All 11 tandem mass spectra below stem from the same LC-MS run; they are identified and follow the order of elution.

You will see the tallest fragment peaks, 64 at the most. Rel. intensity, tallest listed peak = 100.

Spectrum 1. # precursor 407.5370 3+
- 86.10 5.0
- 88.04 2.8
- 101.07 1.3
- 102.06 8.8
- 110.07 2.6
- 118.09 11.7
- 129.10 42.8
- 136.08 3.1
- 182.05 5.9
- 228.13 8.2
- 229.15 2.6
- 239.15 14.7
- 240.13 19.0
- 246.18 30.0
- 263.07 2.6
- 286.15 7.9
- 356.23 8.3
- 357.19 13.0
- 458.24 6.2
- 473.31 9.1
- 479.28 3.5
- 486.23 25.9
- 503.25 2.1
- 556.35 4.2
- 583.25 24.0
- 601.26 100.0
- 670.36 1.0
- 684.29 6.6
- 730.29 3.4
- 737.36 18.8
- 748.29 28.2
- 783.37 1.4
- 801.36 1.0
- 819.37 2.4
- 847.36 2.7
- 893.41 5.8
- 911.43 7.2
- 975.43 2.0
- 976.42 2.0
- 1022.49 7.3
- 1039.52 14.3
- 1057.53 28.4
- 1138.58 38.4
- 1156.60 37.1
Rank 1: REAEDM(ox)VQKV 99%
Fragment ions:
| m/z | ion |
|---|---|
| 118.09 | y1 +V |
| 246.18 | y2 +K |
| 473.31 | y4 +VQ |
| 286.15 | b2 +RE |
| 357.19 | b3 +A |
| 486.23 | b4 +E |
| 601.26 | b5 +D |
| 748.29 | b6 +M(ox) |
| 847.36 | b7 +V |
| 975.43 | b8 +Q |
| 229.15 | y2-NH3 |
| 356.23 | y3-H2O |
| 556.35 | y5-CH4SO |
| 583.25 | b5-H2O |
| 684.29 | b6-CH4SO |
| 730.29 | b6-H2O |
| 911.43 | b8-CH4SO |
| 1039.52 | b9-CH4SO |
| 458.24 | a4 |
| 819.37 | a7 |
| 228.13 | internal-VQ |
| 263.07 | internal-DM(ox) |
| 88.04 | D immonium |
| 101.07 | Q immonium |
| 102.06 | E immonium |
| 976.42 | b8 isotope |

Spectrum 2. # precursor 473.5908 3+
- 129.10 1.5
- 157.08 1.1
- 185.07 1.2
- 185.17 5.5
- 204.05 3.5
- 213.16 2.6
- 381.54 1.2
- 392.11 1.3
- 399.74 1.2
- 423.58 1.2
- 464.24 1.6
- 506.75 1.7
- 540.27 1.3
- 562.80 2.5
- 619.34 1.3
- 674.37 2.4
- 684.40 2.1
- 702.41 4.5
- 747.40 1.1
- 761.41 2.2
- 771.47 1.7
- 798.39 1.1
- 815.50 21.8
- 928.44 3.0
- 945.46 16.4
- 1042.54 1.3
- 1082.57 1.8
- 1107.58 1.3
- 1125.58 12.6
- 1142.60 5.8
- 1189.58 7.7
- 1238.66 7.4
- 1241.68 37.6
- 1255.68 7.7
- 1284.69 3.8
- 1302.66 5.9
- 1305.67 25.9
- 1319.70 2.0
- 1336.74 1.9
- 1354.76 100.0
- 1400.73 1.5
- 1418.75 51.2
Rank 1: VLM(ox)EDRRTNRL 90%
Fragment ions:
| m/z | ion |
|---|---|
| 815.50 | y6 |
| 1319.70 | y10 |
| 213.16 | b2 +VL |
| 399.74 | y6-NH3++ |
| 1042.54 | y8-NH3 |
| 1142.60 | y9-CH4SO |
| 1189.58 | y9-NH3 |
| 1255.68 | y10-CH4SO |
| 1302.66 | y10-NH3 |
| 540.27 | b5-CH4SO |
| 185.17 | a2 |
| 1418.75 | precursor |

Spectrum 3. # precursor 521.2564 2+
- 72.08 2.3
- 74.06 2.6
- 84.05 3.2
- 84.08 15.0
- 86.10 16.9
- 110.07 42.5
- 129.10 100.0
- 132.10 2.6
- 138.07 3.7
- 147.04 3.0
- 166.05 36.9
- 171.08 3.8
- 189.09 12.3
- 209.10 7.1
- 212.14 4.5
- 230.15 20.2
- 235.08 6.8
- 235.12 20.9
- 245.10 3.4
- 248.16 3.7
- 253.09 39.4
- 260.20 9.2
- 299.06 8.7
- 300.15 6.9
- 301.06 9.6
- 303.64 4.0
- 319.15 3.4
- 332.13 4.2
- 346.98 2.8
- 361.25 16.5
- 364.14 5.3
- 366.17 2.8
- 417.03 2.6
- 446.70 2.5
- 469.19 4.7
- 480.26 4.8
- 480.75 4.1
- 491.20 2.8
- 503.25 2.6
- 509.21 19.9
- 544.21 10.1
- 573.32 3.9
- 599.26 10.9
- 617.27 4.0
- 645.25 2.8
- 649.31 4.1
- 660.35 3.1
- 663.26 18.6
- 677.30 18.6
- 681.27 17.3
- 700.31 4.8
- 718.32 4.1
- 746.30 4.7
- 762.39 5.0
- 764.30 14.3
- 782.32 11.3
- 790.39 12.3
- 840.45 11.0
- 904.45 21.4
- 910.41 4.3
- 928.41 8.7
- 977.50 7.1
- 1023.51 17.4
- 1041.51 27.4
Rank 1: HPM(ox)SPDTKL 99%
Fragment ions:
| m/z | ion |
|---|---|
| 132.10 | y1 +L |
| 260.20 | y2 +K |
| 361.25 | y3 +T |
| 573.32 | y5 +PD |
| 660.35 | y6 +S |
| 904.45 | y8 +PM(ox) |
| 235.12 | b2 +HP |
| 469.19 | b4 +M(ox)S |
| 681.27 | b6 +PD |
| 782.32 | b7 +T |
| 910.41 | b8 +K |
| 840.45 | y8-CH4SO |
| 364.14 | b3-H2O |
| 617.27 | b6-CH4SO |
| 663.26 | b6-H2O |
| 332.13 | b6-H2O++ |
| 718.32 | b7-CH4SO |
| 764.30 | b7-H2O |
| 446.70 | b8-H2O++ |
| 1041.51 | precursor |
| 544.21 | internal-PM(ox)SPD |
| 645.25 | internal-PM(ox)SPDT |
| 74.06 | T immonium |
| 84.08 | K-NH3 immonium |
| 86.10 | L/I immonium |
| 110.07 | H immonium |
Looks chimeric with: HAQGDPALSM(ox) [z=2] - y1 166.05, b2 209.10, y2 253.09, y3 366.17, b5 509.21, b7 677.30, b8 790.39

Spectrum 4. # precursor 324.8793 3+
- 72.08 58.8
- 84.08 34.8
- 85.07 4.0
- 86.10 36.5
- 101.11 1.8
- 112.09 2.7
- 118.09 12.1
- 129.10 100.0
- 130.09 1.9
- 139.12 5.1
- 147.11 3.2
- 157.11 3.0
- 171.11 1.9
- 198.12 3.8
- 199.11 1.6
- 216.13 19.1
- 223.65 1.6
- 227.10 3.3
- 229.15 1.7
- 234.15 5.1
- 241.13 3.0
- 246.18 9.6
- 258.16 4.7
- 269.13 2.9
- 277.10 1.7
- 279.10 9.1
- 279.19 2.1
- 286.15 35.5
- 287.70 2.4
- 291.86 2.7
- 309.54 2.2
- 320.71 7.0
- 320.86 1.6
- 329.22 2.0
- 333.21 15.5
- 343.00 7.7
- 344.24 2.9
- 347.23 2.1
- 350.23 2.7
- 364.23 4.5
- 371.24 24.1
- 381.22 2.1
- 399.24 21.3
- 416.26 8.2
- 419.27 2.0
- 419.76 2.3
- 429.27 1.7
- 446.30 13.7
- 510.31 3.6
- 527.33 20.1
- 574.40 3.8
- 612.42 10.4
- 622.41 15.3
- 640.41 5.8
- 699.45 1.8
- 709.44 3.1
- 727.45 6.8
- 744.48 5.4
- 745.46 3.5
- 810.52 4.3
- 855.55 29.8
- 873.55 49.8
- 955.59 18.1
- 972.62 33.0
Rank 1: RELKLSKV 99%
Fragment ions:
| m/z | ion |
|---|---|
| 118.09 | y1 +V |
| 246.18 | y2 +K |
| 333.21 | y3 +S |
| 446.30 | y4 +L |
| 223.65 | y4++ |
| 574.40 | y5 +K |
| 287.70 | y5++ |
| 344.24 | y6++ +L |
| 286.15 | b2 +RE |
| 399.24 | b3 +L |
| 527.33 | b4 +K |
| 640.41 | b5 +L |
| 320.71 | b5++ |
| 727.45 | b6 +S |
| 364.23 | b6++ |
| 855.55 | b7 +K |
| 229.15 | y2-NH3 |
| 429.27 | y4-NH3 |
| 279.19 | y5-NH3++ |
| 269.13 | b2-NH3 |
| 381.22 | b3-H2O |
| 510.31 | b4-NH3 |
| 622.41 | b5-H2O |
| 709.44 | b6-H2O |
| 419.27 | b7-H2O++ |
| 419.76 | b7-NH3++ |
| 258.16 | a2 |
| 371.24 | a3 |
| 612.42 | a5 |
| 699.45 | a6 |
| 972.62 | precursor |
| 198.12 | internal-SK-H2O |
| 216.13 | internal-SK |
| 329.22 | internal-KLS |
| 72.08 | V immonium |
| 84.08 | K-NH3 immonium |
| 86.10 | L/I immonium |
| 101.11 | K immonium |
| 112.09 | R-NH3 immonium |

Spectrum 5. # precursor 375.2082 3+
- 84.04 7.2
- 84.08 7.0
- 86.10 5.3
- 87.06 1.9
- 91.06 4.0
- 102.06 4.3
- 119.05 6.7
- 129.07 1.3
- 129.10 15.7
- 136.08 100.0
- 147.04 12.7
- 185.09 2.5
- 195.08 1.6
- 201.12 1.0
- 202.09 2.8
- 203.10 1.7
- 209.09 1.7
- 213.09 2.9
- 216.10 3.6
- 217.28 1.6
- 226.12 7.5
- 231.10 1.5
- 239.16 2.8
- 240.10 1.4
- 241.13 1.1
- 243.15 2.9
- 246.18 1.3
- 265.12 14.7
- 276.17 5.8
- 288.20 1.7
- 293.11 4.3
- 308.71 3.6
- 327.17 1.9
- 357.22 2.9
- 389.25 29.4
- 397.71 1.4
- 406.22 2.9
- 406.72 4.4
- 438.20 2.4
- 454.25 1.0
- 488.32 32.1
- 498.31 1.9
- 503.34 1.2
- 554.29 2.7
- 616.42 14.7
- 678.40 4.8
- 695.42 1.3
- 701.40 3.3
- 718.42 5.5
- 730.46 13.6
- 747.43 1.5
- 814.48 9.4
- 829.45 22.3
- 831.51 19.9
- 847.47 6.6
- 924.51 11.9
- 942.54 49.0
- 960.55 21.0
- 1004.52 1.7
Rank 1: YETNKVTRI 99%
Fragment ions:
| m/z | ion |
|---|---|
| 288.20 | y2 +RI |
| 389.25 | y3 +T |
| 488.32 | y4 +V |
| 616.42 | y5 +K |
| 308.71 | y5++ |
| 730.46 | y6 +N |
| 831.51 | y7 +T |
| 960.55 | y8 +E |
| 293.11 | b2 +YE |
| 357.22 | y6-NH3++ |
| 814.48 | y7-NH3 |
| 942.54 | y8-H2O |
| 265.12 | a2 |
| 201.12 | internal-VT |
| 203.10 | internal-ET-CO |
| 213.09 | internal-ET-H2O |
| 216.10 | internal-TN |
| 231.10 | internal-ET |
| 243.15 | internal-NK |
| 84.04 | E-H2O immonium |
| 84.08 | K-NH3 immonium |
| 86.10 | L/I immonium |
| 87.06 | N immonium |
| 102.06 | E immonium |
| 136.08 | Y immonium |

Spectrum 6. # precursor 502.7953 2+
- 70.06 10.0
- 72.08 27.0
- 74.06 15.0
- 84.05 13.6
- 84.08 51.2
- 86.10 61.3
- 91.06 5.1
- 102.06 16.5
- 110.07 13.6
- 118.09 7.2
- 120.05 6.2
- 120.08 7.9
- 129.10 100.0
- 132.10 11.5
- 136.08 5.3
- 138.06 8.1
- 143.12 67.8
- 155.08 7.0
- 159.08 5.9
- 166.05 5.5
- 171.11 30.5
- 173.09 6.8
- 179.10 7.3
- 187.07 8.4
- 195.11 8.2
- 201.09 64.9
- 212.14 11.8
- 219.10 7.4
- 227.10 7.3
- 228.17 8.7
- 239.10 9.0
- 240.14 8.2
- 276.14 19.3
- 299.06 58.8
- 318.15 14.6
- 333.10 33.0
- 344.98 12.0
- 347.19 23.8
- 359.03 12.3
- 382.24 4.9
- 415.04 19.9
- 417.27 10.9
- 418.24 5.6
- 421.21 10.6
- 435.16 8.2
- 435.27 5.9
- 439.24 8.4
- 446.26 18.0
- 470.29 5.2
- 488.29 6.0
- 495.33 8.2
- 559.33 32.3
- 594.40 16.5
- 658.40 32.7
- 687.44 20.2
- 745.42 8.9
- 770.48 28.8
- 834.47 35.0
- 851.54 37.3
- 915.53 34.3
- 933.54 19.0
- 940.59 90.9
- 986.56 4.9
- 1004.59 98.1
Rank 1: GLM(ox)KIVKEA 99%
Fragment ions:
| m/z | ion |
|---|---|
| 219.10 | y2 +EA |
| 347.19 | y3 +K |
| 446.26 | y4 +V |
| 687.44 | y6 +KI |
| 834.47 | y7 +M(ox) |
| 171.11 | b2 +GL |
| 318.15 | b3 +M(ox) |
| 559.33 | b5 +KI |
| 658.40 | b6 +V |
| 915.53 | b8 +KE |
| 201.09 | y2-H2O |
| 770.48 | y7-CH4SO |
| 495.33 | b5-CH4SO |
| 594.40 | b6-CH4SO |
| 851.54 | b8-CH4SO |
| 143.12 | a2 |
| 1004.59 | precursor |
| 488.29 | internal-M(ox)KIV |
| 72.08 | V immonium |
| 84.05 | E-H2O immonium |
| 84.08 | K-NH3 immonium |
| 86.10 | L/I immonium |
| 102.06 | E immonium |

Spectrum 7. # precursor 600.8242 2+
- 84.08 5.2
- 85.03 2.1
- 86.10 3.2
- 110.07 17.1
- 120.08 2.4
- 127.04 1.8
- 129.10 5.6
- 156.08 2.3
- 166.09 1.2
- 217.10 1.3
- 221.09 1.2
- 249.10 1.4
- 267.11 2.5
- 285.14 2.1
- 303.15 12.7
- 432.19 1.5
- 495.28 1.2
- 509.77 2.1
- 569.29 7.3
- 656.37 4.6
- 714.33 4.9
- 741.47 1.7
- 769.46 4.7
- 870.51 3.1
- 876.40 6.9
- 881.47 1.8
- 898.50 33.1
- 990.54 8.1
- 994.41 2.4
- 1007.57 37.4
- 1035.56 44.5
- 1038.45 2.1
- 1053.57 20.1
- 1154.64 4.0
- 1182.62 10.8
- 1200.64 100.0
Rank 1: KIREEIEHF 85%; alternatively REEKIIEHF 10%
Different peptides fit this precursor.
Fragment ions for the leading candidate:
| m/z | ion |
|---|---|
| 166.09 | y1 +F |
| 303.15 | y2 +H |
| 432.19 | y3 +E |
| 656.37 | b5 |
| 769.46 | b6 +I |
| 898.50 | b7 +E |
| 1035.56 | b8 +H |
| 285.14 | y2-H2O |
| 881.47 | b7-NH3 |
| 509.77 | b8-NH3++ |
| 741.47 | a6 |
| 870.51 | a7 |
| 1007.57 | a8 |
| 1200.64 | precursor |
| 84.08 | K-NH3 immonium |
| 86.10 | L/I immonium |
| 110.07 | H immonium |
| 120.08 | F immonium |

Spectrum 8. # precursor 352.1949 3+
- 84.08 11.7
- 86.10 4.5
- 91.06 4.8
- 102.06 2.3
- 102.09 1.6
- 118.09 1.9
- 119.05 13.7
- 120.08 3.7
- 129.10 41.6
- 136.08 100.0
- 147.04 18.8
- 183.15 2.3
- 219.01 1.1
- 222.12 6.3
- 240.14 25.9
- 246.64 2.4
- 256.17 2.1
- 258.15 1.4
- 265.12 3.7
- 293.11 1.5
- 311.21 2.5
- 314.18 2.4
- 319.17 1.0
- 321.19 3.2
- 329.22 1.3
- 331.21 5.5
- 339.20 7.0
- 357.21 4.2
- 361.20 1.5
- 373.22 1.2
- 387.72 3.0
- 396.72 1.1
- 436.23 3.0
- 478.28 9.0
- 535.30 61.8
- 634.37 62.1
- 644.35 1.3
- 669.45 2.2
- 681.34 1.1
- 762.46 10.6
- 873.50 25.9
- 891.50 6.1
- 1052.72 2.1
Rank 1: YEKVGFRGV 99%
Fragment ions:
| m/z | ion |
|---|---|
| 118.09 | y1 +V |
| 331.21 | y3 +RG |
| 478.28 | y4 +F |
| 535.30 | y5 +G |
| 634.37 | y6 +V |
| 762.46 | y7 +K |
| 891.50 | y8 +E |
| 293.11 | b2 +YE |
| 314.18 | y3-NH3 |
| 373.22 | y7-NH3++ |
| 873.50 | y8-H2O |
| 265.12 | a2 |
| 240.14 | internal-EK-H2O |
| 258.15 | internal-EK |
| 339.20 | internal-EKV-H2O |
| 357.21 | internal-EKV |
| 361.20 | internal-GFR |
| 84.08 | K-NH3 immonium |
| 102.06 | E immonium |
| 120.08 | F immonium |
| 136.08 | Y immonium |

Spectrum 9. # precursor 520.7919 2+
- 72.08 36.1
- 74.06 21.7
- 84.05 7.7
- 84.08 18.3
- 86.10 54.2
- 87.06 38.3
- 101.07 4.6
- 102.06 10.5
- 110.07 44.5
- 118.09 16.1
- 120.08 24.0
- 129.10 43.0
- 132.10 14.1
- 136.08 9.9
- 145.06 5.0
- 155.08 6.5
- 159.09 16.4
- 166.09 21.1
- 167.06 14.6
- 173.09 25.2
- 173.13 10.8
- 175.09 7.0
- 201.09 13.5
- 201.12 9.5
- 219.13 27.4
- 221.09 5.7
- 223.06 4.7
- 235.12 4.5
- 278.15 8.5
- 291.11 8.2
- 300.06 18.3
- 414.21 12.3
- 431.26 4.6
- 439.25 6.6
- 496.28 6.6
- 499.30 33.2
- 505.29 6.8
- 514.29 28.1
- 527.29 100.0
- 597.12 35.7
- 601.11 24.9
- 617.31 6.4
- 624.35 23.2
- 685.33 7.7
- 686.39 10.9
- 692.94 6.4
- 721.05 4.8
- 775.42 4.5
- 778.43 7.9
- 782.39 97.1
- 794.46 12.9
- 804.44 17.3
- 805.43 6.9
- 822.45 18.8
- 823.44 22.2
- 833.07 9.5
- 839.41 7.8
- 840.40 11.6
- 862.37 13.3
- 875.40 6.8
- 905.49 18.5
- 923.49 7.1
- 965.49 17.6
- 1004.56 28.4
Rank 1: REQLPPTTV 99%
Fragment ions:
| m/z | ion |
|---|---|
| 118.09 | y1 +V |
| 219.13 | y2 +T |
| 514.29 | y5 +PPT |
| 414.21 | b3 +REQ |
| 527.29 | b4 +L |
| 624.35 | b5 +P |
| 822.45 | b7 +PT |
| 923.49 | b8 +T |
| 201.12 | y2-H2O |
| 496.28 | y5-H2O |
| 804.44 | b7-H2O |
| 905.49 | b8-H2O |
| 499.30 | a4 |
| 794.46 | a7 |
| 72.08 | V immonium |
| 74.06 | T immonium |
| 84.05 | E-H2O immonium |
| 86.10 | L/I immonium |
| 101.07 | Q immonium |
| 102.06 | E immonium |

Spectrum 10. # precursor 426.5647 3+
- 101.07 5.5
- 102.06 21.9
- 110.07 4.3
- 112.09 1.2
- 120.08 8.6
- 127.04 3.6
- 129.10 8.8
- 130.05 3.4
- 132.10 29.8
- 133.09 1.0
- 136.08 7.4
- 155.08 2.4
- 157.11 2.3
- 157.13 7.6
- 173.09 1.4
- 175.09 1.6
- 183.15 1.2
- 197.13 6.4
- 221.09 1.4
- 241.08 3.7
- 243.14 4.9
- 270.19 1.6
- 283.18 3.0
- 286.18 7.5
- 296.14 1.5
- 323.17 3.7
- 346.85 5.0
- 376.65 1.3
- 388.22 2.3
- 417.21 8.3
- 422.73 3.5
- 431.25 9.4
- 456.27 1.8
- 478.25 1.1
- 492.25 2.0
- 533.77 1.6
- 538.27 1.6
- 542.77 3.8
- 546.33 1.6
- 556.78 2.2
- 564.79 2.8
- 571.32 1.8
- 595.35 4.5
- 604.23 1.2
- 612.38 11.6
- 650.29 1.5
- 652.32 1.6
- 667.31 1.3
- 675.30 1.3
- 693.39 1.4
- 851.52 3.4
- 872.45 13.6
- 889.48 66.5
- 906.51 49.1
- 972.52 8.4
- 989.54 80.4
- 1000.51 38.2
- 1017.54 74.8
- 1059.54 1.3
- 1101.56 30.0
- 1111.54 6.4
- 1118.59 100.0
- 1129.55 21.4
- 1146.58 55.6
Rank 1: RIWRYNQEL 99%
Fragment ions:
| m/z | ion |
|---|---|
| 132.10 | y1 +L |
| 270.19 | b2 +RI |
| 456.27 | b3 +W |
| 612.38 | b4 +R |
| 388.22 | b5++ +Y |
| 889.48 | b6 +N |
| 1017.54 | b7 +Q |
| 1146.58 | b8 +E |
| 243.14 | y2-H2O |
| 595.35 | b4-NH3 |
| 872.45 | b6-NH3 |
| 1000.51 | b7-NH3 |
| 1129.55 | b8-NH3 |
| 564.79 | b8-H2O++ |
| 989.54 | a7 |
| 1118.59 | a8 |
| 101.07 | Q immonium |
| 102.06 | E immonium |
| 112.09 | R-NH3 immonium |
| 136.08 | Y immonium |

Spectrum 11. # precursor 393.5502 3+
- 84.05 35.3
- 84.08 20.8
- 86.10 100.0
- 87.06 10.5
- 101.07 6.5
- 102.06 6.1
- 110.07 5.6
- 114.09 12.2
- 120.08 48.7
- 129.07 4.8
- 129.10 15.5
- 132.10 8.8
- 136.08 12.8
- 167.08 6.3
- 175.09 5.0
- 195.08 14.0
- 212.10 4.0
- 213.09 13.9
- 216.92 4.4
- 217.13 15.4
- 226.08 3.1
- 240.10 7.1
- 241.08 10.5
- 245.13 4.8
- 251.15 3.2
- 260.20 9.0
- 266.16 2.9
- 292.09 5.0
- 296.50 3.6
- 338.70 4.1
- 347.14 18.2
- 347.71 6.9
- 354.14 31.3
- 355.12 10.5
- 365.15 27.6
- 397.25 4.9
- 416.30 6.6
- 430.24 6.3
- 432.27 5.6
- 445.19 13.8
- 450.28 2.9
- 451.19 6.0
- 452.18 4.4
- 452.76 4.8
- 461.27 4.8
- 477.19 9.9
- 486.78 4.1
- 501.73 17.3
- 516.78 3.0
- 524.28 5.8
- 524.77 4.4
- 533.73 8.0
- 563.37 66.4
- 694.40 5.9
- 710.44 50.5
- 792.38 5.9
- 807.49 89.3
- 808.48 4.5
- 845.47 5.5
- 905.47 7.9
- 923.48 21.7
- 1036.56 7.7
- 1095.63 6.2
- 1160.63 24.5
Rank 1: QENPFFRKL 99%
Fragment ions:
| m/z | ion |
|---|---|
| 132.10 | y1 +L |
| 260.20 | y2 +K |
| 416.30 | y3 +R |
| 563.37 | y4 +F |
| 710.44 | y5 +F |
| 807.49 | y6 +P |
| 461.27 | y7++ +N |
| 524.28 | b8++ |
| 114.09 | y1-H2O |
| 452.76 | y7-NH3++ |
| 516.78 | y8-H2O++ |
| 240.10 | b2-H2O |
| 241.08 | b2-NH3 |
| 354.14 | b3-H2O |
| 355.12 | b3-NH3 |
| 451.19 | b4-H2O |
| 452.18 | b4-NH3 |
| 101.07 | a1 |
| 212.10 | internal-NP |
| 217.13 | internal-PF-CO |
| 245.13 | internal-PF |
| 432.27 | internal-FRK |
| 84.05 | E-H2O immonium |
| 84.08 | K-NH3 immonium |
| 86.10 | L/I immonium |
| 87.06 | N immonium |
| 102.06 | E immonium |
| 120.08 | F immonium |

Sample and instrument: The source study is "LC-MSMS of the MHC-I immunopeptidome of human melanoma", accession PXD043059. The specimen is from Homo sapiens. The experiment did not involve protease digestion of the sample. Instrument = orbitrap.